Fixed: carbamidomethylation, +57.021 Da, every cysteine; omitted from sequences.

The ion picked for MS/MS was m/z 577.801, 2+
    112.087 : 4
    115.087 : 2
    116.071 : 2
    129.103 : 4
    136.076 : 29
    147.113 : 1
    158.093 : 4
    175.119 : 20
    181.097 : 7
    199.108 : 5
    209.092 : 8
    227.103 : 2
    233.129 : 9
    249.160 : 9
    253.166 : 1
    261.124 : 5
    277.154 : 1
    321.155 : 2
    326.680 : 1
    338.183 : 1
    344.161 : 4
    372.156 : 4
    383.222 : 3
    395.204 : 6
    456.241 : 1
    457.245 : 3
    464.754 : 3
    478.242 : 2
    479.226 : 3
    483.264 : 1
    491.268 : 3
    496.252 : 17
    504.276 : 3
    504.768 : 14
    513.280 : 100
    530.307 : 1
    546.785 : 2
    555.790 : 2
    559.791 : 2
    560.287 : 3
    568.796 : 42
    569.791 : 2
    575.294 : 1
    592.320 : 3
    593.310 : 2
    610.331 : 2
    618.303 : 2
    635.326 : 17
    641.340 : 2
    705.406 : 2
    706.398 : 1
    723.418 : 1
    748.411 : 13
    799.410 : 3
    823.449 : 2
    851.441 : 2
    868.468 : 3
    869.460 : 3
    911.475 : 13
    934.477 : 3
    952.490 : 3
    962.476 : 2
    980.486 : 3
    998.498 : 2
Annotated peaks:
112.09,imm. R-NH3
136.08,imm. Y
158.09,y1-NH3
175.12,y1
199.11,a2
209.09,b2-H2O
227.10,b2
233.13,internal PY-CO
249.16,internal YI-CO
261.12,internal PY
277.15,internal YI
321.16,y2-NH3
326.68,y5++
338.18,y2
372.16,b3-H2O
383.22,y6++
395.20,y3
456.24,y7-NH3++
464.75,y7++
478.24,y4-H2O
479.23,y4-NH3
496.25,y4
504.28,y8-H2O++
504.77,y8-NH3++
513.28,y8++
530.31,internal PYIR
568.80,p-H2O++
635.33,y5-NH3
641.34,b5-H2O
748.41,y6-NH3
799.41,b7-H2O
911.48,y7-NH3
952.49,a8
962.48,b8-H2O
980.49,b8
Suggested sequence: EPYIRTGYR
How sure: very strong, 99%
Next best: none
Modifications: none
Intensity explained: 84%

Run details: Sample details: run type: standard. Spectra were acquired by HCD fragmentation. The peptides are synthetic standards.